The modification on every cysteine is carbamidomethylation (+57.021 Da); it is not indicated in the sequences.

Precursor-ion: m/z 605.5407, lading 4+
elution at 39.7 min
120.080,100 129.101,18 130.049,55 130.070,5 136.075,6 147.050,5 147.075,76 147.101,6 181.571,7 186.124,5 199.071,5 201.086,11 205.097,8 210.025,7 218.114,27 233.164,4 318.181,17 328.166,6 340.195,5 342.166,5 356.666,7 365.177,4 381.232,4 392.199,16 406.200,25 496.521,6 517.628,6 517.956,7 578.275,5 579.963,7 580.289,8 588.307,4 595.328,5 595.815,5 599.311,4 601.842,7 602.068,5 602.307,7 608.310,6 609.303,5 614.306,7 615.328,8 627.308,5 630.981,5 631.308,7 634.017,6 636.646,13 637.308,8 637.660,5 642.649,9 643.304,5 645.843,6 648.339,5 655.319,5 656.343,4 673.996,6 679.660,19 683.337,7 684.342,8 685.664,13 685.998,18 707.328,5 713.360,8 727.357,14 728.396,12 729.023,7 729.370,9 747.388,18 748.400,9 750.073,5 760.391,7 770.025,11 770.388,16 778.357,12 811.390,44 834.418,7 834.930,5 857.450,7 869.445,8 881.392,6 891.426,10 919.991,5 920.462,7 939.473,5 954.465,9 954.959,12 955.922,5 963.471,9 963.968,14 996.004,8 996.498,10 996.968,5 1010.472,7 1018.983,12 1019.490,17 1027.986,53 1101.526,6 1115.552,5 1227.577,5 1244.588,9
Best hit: AGKGM[Oxidation]HGGVPGGKQFIENGSEFAQ
Conf.: 0.90
Also possible: -
Formula: C104H159N31O34S | Calculated monoisotopic mass: 2418.1386 Da | Mass error: -2.0 ppm | Cleavages seen: 9 of 23 | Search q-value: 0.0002 | Source protein: Extracellular glycoprotein lacritin (LACRT, Q9GZZ8) | Protein positions: 102-125 | Observed mass: 2418.134 Da | Residues whose order the peaks leave open: A1-G8, P10-F15, I16-E17, G19-S20
Ion assignments: y1 147.08; y2 218.11; y3 365.18; b8^2 356.67; b9 811.39; b9^2 406.20; b15^2 713.36; b17^2 834.42; b18^2 891.43; b20^2 963.47; b20^3 642.65; b21^2 1027.99; b21^3 685.66; b22^2 1101.53; y1-17 130.05; y2-17 201.09; b3-18^2 120.08; b9-64 747.39; b14-17^2 631.31; b20-18^2 954.47; b20-17^2 954.96; b21-18^2 1018.98; b21-17^2 1019.49; int GK 186.12; int PGGKQF 615.33; b21^3 M+1 686.00; b20^2 M+1 963.97

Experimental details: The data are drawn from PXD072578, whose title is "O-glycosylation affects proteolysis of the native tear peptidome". The sample was prepared from Homo sapiens. Sample conditions: material: tear fluid; extract: endogenous peptides (10 kDa filtrate). These peptides were analyzed without prior protease digestion. Fragmentation by HCD; spectra measured on Orbitrap Eclipse.